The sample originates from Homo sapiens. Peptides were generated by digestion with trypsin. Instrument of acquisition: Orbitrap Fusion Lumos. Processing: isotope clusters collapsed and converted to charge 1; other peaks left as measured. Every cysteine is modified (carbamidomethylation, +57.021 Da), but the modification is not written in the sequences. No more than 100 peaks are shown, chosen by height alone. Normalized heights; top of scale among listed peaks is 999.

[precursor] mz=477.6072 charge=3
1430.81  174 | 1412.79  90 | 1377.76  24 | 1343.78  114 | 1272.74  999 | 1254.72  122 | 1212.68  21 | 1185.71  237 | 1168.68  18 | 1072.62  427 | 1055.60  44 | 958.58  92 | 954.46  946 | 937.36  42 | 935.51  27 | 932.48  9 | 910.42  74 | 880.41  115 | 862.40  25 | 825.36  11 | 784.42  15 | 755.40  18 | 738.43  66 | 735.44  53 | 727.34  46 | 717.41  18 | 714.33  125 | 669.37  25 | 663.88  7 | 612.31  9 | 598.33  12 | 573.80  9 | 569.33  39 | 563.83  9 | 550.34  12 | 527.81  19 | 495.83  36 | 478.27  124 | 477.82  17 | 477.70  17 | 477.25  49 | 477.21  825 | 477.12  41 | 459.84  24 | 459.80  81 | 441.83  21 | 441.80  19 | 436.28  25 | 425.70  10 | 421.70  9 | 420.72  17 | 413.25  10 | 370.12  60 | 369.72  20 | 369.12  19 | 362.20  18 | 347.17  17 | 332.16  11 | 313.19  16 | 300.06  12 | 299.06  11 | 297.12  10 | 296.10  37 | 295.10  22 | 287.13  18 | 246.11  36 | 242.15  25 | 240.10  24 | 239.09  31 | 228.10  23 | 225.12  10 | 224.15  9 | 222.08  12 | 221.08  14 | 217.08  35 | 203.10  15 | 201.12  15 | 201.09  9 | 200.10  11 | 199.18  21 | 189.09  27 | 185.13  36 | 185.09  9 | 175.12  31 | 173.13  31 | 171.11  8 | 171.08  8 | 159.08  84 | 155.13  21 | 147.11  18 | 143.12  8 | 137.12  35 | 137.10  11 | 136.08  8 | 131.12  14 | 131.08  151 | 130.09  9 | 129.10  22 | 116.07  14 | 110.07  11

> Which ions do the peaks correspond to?
y1 +R[Label:13C(6)15N(4)] = 185.13, y6 = 735.44, y7 2+ +K[Label:13C(6)15N(2)] = 436.28, y8 +S = 958.58, y9 +N = 1072.62, y10 +L = 1185.71, y11 +S = 1272.74, y12 +A = 1343.78, b2 +SA = 159.08, b3 +S = 246.11, y3-NH3 2+ = 224.15, y9-NH3 = 1055.60, y9-H2O 2+ = 527.81, y10-NH3 = 1168.68, y11-H2O = 1254.72, y12-NH3 2+ = 663.88, b3-H2O = 228.10, a2 = 131.08, p = 1430.81, internal-SL-CO = 173.13, internal-PS = 185.09, internal-SL = 201.12

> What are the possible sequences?
SASLNSK[Label:13C(6)15N(2)]PSSLR[Label:13C(6)15N(4)]R[Label:13C(6)15N(4)]
Posterior probability: 99%

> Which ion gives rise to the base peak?
m/z 1272.74 represents y11, namely the last 11 residues (SLNSKPSSLRR), charge 1+.

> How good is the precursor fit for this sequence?
Expected m/z 477.6071; deviation +0.1 ppm.